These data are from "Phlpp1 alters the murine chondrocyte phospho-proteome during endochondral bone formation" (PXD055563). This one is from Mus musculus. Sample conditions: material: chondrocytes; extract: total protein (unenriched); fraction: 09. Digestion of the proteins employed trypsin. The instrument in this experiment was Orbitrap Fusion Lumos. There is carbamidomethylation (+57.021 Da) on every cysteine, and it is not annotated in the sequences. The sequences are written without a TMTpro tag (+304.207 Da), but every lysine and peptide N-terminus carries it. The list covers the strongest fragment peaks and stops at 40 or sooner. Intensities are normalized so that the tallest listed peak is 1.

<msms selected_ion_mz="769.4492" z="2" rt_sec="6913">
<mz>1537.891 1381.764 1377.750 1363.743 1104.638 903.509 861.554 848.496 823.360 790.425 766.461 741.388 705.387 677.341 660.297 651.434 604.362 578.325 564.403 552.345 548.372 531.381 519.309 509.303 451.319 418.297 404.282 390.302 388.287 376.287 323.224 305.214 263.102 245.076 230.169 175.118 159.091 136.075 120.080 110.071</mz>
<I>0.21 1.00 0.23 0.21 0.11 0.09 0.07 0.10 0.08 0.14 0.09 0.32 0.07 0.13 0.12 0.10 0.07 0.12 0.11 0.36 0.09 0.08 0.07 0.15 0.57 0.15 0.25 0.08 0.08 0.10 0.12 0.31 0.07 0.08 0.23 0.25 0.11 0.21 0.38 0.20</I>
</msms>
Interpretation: ENELIISFLR [99%]
Mods: only the fixed ones; Chemical formula: C64[13C]7H117N15[15N]2O20; Calculated monoisotopic mass: 1536.8836 Da; Error: +0.1 ppm; Bonds covered: 5 of 9; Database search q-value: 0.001; Protein: TBC1 domain family member 1 (Tbc1d1, Q60949); Position in protein: 438-447; Taxon: Mus musculus; Order not fixed by the main ion series: N2-E3, I6-L9
Fragment assignments: imm F = 120.080, y1 = 175.118, intact tag = 305.214, b3 = 677.341, b4 = 790.425, y7 = 861.554, b5 = 903.509, y9 = 1104.638, parent = 1537.891